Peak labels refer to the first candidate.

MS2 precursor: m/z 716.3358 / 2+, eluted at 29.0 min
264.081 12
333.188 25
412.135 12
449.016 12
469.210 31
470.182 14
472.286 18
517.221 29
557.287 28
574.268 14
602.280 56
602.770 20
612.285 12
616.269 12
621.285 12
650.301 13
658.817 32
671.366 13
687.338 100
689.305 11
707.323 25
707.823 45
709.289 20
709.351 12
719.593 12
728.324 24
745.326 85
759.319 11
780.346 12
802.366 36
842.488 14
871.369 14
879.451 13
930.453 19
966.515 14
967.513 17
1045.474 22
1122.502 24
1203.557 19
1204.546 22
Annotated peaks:
- y2, 333.188
- DPEQ internal, 470.182
- y10^2+, 602.280
- b6-H2O, 612.285
- y11-NH3^2+, 650.301
- y11^2+, 658.817
- y5, 687.338
- prec-H2O^2+, 707.323
- prec-NH3^2+, 707.823
- b7, 745.326
- y6, 802.366
- y7, 930.453
- y8, 1045.474
- y10, 1203.557
Best candidate: DIGTDKDPEQWK
Est. probability: 0.99
Elemental formula: C62H94N16O23
Error: -7.5 ppm
Explained intensity: 54%
Cleavages seen: 7 of 11
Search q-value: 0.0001
Measured neutral mass: 1430.657 Da
Cleavage: one end was not made by the enzyme
Order not fixed by the main ion series: G3-T4, P8-Q10, W11-K12

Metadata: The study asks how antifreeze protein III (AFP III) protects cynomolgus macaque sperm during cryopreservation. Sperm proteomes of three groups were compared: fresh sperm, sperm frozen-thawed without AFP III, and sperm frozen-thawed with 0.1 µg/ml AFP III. Conditions of this sample: organism: Macaca fascicularis; material: sperm. The protease here was trypsin. Spectra from timsTOF Pro.